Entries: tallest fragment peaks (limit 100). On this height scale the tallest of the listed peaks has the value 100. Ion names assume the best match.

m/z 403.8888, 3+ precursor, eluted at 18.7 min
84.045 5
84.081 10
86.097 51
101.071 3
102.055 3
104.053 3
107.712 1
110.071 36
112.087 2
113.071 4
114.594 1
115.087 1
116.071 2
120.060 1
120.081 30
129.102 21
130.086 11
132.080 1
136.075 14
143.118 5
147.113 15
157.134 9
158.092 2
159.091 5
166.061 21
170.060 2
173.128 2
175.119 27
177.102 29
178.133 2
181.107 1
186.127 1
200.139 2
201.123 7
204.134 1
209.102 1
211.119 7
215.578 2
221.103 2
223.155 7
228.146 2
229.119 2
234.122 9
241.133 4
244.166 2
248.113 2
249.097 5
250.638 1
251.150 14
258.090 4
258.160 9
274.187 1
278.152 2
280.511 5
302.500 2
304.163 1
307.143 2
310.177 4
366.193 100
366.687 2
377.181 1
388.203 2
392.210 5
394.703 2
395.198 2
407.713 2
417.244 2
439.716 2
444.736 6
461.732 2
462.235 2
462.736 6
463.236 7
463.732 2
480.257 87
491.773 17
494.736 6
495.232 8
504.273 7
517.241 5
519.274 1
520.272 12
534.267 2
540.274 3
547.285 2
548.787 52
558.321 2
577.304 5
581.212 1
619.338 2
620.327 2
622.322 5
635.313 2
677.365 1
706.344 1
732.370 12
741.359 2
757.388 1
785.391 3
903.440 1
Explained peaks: 84.045 imm(E-H2O) | 86.097 imm(L/I) | 102.055 imm(E) | 104.053 imm(M) | 110.071 imm(H) | 112.087 imm(R-NH3) | 158.092 y1-NH3 | 175.119 y1 | 223.155 a2 | 251.150 b2 | 304.163 y2 | 366.193 y9 3+ | 366.687 y6 2+ | 388.203 b7-H2O 2+ | 417.244 y3 | 444.736 y7 2+ | 480.257 y8 2+ | 504.273 y4 | 540.274 y9-NH3 2+ | 548.787 y9 2+ | 635.313 y5 | 732.370 y6
Ranked matches:
1. IHARPMSIER	99%
Molecular formula: C51H88N18O14S | Share of listed intensity explained: 53% | Bonds covered: 9 of 9 | Observed mass: 1208.645 Da | Order taken from the database: none

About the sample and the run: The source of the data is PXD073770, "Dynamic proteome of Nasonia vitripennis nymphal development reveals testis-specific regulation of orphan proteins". Biological source: Nasonia vitripennis. The peptides come from proteins digested with trypsin. The mass spectrometer was Q Exactive HF.